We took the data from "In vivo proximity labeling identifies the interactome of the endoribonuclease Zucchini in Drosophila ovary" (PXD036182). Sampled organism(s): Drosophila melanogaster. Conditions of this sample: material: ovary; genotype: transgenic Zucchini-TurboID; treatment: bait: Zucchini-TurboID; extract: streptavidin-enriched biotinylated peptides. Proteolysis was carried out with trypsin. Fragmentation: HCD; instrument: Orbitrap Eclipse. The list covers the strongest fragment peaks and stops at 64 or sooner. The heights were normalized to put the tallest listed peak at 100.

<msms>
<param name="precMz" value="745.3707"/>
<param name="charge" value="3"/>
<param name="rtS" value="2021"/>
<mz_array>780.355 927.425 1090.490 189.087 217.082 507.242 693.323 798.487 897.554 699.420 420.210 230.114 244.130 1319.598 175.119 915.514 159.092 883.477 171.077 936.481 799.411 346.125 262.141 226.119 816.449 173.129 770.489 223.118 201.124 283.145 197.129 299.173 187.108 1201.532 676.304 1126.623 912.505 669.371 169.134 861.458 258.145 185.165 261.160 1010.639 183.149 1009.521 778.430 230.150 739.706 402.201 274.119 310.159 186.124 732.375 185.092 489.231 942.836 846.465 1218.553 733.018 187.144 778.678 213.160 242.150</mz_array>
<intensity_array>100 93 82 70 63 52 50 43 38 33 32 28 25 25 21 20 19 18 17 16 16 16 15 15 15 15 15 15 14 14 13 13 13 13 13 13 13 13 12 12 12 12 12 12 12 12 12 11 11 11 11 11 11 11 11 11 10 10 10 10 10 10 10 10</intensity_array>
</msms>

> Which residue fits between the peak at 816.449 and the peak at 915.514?
The gap comes to 99.065. The residue that fits is valine (V), residue mass 99.068.

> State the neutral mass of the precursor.
Evaluating 3 × (m/z − 1.00728) gives 2233.090 Da.

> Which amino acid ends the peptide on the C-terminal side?
Lysine, K.

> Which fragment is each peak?
y2 +DK 262.141; y4 +GT 420.210; y5 +S 507.242; y6 +W 693.323; y7 +S 780.355; y8 +F 927.425; y9 +Y 1090.490; y10 +Q 1218.553; y11 +T 1319.598; y17^2 1009.521; b2 +SE 217.082; b3 +E 346.125; b7 816.449; b8 +V 915.514; y2-H2O 244.130; y4-H2O 402.201; y5-H2O 489.231; y10-NH3 1201.532; y16-NH3^2 936.481; b10-H2O 1126.623; a2 189.087; int VT-CO 173.129; int LV-CO 185.165; int VT 201.124; int LV 213.160; int TQ 230.114; int TK 230.150; int SW 274.119; W immonium 159.092

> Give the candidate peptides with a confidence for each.
SEETKKLVTQYFSWSGTDK, 99%